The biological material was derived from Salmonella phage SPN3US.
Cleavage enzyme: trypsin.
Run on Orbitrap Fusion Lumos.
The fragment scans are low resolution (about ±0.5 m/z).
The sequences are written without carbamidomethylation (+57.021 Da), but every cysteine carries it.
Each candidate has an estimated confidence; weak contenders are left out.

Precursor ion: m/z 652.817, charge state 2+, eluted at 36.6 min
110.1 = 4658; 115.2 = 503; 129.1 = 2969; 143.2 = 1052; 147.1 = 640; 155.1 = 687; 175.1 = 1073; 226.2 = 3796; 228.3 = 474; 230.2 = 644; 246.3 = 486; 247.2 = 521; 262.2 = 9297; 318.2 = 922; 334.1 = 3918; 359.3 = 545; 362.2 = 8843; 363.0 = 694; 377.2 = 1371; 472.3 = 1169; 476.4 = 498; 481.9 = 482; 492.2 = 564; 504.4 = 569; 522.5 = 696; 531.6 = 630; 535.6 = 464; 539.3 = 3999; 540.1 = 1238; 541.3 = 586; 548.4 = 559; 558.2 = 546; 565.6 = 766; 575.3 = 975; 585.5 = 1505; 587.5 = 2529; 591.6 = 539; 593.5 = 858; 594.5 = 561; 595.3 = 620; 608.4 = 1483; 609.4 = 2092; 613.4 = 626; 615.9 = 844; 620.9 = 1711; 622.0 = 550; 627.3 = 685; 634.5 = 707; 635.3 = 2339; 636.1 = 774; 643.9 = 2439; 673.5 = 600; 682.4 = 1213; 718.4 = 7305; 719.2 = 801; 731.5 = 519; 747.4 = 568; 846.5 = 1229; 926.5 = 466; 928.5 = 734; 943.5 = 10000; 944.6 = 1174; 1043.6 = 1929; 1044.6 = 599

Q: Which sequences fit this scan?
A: (pyro)-QLHPKPEDDSR (prob. 99%)

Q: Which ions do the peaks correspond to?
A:
943.5,y8
262.2,y2
362.2,b3
718.4,y6
110.1,imm. H
334.1,a3
587.5,b5
643.9,precursor-H2O++
1043.6,b9
377.2,y3
846.5,y7
944.6,y8 iso1
472.3,y8++
175.1,y1
719.2,y6 iso1
928.5,b8
363.0,b3 iso1
1044.6,b9 iso1
492.2,y4
926.5,y8-NH3

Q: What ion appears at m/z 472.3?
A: m/z 472.3 is labelled y8++, which refers to the last 8 residues (PKPEDDSR), charge 2+.